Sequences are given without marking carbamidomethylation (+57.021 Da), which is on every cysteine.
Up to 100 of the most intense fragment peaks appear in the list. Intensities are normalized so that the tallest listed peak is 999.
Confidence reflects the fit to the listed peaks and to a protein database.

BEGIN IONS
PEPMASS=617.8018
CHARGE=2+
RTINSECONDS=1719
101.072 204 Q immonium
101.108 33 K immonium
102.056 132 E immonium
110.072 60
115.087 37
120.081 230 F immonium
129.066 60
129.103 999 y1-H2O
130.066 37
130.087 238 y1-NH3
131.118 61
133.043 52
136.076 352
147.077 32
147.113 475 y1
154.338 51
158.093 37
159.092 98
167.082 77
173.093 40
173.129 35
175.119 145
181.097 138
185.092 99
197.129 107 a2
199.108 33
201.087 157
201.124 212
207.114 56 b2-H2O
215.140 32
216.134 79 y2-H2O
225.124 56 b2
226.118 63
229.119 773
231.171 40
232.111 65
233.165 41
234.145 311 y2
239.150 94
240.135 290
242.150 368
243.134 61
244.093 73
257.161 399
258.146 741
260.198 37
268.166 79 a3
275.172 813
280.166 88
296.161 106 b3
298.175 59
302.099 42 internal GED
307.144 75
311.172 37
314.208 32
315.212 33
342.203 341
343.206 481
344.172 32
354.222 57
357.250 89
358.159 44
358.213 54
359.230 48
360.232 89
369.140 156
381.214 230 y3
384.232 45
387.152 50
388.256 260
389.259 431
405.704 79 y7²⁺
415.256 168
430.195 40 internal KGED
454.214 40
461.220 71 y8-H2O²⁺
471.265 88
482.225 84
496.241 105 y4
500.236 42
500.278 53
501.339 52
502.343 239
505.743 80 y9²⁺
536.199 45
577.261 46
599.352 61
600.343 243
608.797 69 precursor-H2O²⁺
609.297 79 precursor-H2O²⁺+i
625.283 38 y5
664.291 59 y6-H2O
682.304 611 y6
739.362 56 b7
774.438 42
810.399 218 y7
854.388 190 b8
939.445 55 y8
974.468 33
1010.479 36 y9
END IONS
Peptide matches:
1. [-17.0265]-QLAEKGEDFSK (0.99)
Calculated monoisotopic mass: 1233.5877 Da; Intensity explained: 35%; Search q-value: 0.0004; Protein match: Uncharacterized protein LOC116306116 (LOC116306116, A0A6P8IXB5); Position in protein: 85-95; Neutral mass: 1233.589 Da; Order not shown by the fragments: Q1-L2

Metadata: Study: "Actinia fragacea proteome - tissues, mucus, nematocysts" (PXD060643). Sample origin: Actinia fragacea. Sample details: extract: SDT buffer protein extract, trypsin digest. The protease used was trypsin. The mass spectrometer used was Q Exactive HF, with HCD as the fragmentation method.